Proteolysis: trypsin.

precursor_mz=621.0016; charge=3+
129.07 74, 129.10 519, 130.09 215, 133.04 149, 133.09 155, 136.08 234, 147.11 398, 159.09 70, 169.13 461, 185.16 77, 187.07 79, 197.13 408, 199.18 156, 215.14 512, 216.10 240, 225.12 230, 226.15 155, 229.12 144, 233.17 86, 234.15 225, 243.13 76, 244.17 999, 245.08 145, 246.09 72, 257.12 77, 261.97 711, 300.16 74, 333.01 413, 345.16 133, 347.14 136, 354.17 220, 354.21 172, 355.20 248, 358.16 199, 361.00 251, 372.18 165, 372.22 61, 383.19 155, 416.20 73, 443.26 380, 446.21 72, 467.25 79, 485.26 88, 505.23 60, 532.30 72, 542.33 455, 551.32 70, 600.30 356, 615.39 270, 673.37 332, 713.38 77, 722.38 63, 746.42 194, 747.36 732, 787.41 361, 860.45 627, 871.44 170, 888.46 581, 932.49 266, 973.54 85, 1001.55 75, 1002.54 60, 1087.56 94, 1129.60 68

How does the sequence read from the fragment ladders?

The precursor m/z of 621.0016 at charge 3+ translates to a neutral mass of 1859.983 Da.

y series from the C-terminal end, starting value H2O + H+ (19.018):
y1 147.11: +128.09 = K
y2 244.17: +97.06 = P
y3 372.22: +128.05 = Q
y4 443.26: +71.04 = A
y5 542.33: +99.07 = V
y6 673.37: +131.04 = M
y7 787.41: +114.04 = N
y8 888.46: +101.05 = T
y9 1001.55: +113.09 = L/I
Gap between the last y ion and the whole peptide (MH+): 859.44 = an unresolved gap

The b series is read from the N-terminus and starts from a proton (1.007):
b? 600.30: +599.29 = an unresolved gap
b? 747.36: +147.06 = F
b? 860.45: +113.09 = L/I
b? 973.54: +113.09 = L/I

Result: [599.29]FLLTNMVAQPK, incomplete where a mass is shown. I and L are not distinguished.

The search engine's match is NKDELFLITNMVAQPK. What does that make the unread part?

NKDEL accounts for the 599.29 gap (calc. 599.291).
Calculated mass 1859.982 Da; observed 1859.983 Da.

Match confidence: confident, 99%
Identified fragments: 147.11 y1; 244.17 y2; 372.22 y3; 443.26 y4; 542.33 y5; 673.37 y6; 787.41 y7; 888.46 y8; 1001.55 y9; 600.30 b5; 747.36 b6; 860.45 b7; 973.54 b8; 129.10 y1-H2O; 130.09 y1-NH3; 226.15 y2-H2O; 354.21 y3-H2O; 355.20 y3-NH3; 871.44 y8-NH3; 197.13 internal IT-H2O; 215.14 internal IT; 216.10 internal TN; 225.12 internal EL-H2O; 243.13 internal EL; 245.08 internal DE; 246.09 internal NM; 345.16 internal NMV; 347.14 internal TNM; 358.16 internal DEL; 416.20 internal NMVA; 446.21 internal TNMV; 505.23 internal DELF